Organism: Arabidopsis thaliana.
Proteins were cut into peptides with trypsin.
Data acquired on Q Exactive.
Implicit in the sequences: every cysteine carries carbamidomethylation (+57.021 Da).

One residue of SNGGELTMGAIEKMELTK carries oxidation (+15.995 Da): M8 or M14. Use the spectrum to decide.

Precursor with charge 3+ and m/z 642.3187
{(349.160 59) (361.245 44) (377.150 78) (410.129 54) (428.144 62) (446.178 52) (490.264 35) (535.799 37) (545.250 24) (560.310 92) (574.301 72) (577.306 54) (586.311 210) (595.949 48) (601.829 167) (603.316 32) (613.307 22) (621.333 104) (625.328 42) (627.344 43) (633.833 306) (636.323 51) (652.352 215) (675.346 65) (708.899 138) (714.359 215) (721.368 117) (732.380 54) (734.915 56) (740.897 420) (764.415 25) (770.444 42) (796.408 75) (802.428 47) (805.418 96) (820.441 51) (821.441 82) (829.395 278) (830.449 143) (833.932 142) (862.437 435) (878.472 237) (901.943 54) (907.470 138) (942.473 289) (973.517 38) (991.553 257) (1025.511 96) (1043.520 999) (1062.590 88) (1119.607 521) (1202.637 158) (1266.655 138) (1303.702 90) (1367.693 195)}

The peptide is SNGGELTM[+15.9949]GAIEKMELTK; the site is M8. Judged by y7 at 878.472, y8 at 991.553 and y10 at 1119.607, the fit is to M8 and not to M14.

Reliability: confident, 99%
Assigned peaks: 361.245 (y3) | 621.333 (y5) | 878.472 (y7) | 991.553 (y8) | 1062.590 (y9) | 1119.607 (y10) | 560.310 (y10^2) | 1266.655 (y11) | 633.833 (y11^2) | 1367.693 (y12) | 740.897 (y13^2) | 805.418 (y14^2) | 833.932 (y15^2) | 862.437 (y16^2) | 613.307 (y17^3) | 603.316 (y5-H2O) | 601.829 (y11-CH4SO^2) | 1303.702 (y12-CH4SO) | 675.346 (y12-H2O^2) | 708.899 (y13-CH4SO^2) | 732.380 (y13-NH3^2) | 796.408 (y14-H2O^2) | 428.144 (b5-NH3) | 636.323 (prec-H2O^3) | 377.150 (int. TM[+15.9949]GA)